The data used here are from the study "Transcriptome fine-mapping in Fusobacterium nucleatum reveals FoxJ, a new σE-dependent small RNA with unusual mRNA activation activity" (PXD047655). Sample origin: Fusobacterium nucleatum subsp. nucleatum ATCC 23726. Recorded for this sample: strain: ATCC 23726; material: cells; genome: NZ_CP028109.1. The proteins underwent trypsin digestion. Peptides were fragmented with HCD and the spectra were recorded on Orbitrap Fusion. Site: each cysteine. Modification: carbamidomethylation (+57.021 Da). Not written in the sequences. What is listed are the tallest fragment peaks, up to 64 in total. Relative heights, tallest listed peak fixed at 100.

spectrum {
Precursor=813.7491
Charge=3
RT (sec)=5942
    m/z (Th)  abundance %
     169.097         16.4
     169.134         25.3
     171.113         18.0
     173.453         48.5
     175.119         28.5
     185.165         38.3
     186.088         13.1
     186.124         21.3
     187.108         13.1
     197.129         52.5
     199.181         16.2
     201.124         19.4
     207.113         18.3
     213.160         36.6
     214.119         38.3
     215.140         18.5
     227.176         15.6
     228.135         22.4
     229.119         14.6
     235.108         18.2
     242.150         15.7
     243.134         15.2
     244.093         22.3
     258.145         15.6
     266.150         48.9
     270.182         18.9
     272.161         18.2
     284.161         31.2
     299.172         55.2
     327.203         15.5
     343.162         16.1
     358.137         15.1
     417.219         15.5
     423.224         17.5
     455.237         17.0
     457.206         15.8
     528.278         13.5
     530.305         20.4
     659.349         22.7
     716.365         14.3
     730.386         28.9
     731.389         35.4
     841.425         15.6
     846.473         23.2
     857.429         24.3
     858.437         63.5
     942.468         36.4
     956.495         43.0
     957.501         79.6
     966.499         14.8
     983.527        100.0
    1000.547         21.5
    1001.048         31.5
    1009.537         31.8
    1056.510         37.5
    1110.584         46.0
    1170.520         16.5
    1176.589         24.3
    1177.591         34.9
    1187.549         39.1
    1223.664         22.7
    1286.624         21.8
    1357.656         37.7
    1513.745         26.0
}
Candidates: {"VNENVTGLVGVAVMNGSTLENHGK": "highly likely"}
Formula: C102H171N31O36S; Backbone bonds with an ion: 11 of 23; Protein match: Outer membrane autotransporter barrel domain protein (HMPREF0397_0489, D5RBA4); Organism: Fusobacterium nucleatum; Precursor neutral mass: 2438.225 Da; Residues whose order the peaks leave open: V1-N2, V5-V9, G16-E20, N21-K24
Fragment ions:
- 186.124: a2
- 187.108: y2-NH3
- 214.119: b2
- 228.135: internal GVA
- 258.145: internal VTG
- 270.182: internal GLV
- 272.161: internal TGL
- 327.203: internal GLVG
- 343.162: b3
- 358.137: internal NEN
- 455.237: y4
- 457.206: b4
- 942.468: y9
- 966.499: b10-NH3
- 983.527: b10
- 1056.510: y10
- 1170.520: y11-NH3
- 1187.549: y11
- 1286.624: y12
- 1357.656: y13
- 1513.745: y15